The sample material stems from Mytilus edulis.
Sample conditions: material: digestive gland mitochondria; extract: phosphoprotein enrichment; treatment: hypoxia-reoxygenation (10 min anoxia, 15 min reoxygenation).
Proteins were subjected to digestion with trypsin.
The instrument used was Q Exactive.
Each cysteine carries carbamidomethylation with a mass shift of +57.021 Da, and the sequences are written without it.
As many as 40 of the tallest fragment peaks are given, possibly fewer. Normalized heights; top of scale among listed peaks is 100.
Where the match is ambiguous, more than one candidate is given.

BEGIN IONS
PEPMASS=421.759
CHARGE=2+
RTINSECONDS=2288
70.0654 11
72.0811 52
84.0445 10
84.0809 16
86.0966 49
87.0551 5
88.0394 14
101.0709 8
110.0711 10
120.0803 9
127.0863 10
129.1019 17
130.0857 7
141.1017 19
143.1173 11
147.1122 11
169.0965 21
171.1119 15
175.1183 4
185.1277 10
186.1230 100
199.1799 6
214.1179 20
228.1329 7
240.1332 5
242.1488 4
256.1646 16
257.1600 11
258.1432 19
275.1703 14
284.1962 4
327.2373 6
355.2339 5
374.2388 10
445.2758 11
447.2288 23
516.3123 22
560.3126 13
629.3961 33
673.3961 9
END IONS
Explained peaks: {"y1": 147.1122, "y2": 275.1703, "y3": 374.2388, "y4": 445.2758, "y5": 516.3123, "y6": 629.3961, "b2": 214.1179, "y1-H2O": 129.1019, "y1-NH3": 130.0857, "y2-H2O": 257.1600, "y2-NH3": 258.1432, "a1": 87.0551, "a2": 186.1230, "internal AV-CO": 143.1173, "internal AV": 171.1119, "internal LA": 185.1277, "internal VQ": 228.1329, "internal AAV": 242.1488, "internal LAA": 256.1646, "internal VLA": 284.1962, "internal VLAA": 355.2339, "imm V": 72.0811, "imm Q-NH3": 84.0445, "imm K-NH3": 84.0809, "imm L/I": 86.0966, "imm Q": 101.0709}
Shortlist: {"NVLAAVQK": "99%"}
Mods: none; Formula: C37H67N11O11; Share of listed intensity explained: 75%; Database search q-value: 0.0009; From protein: Reticulon-like protein (MEDL_61993, A0A8S3UVX9); Position in protein: 216-223; Organism: Mytilus edulis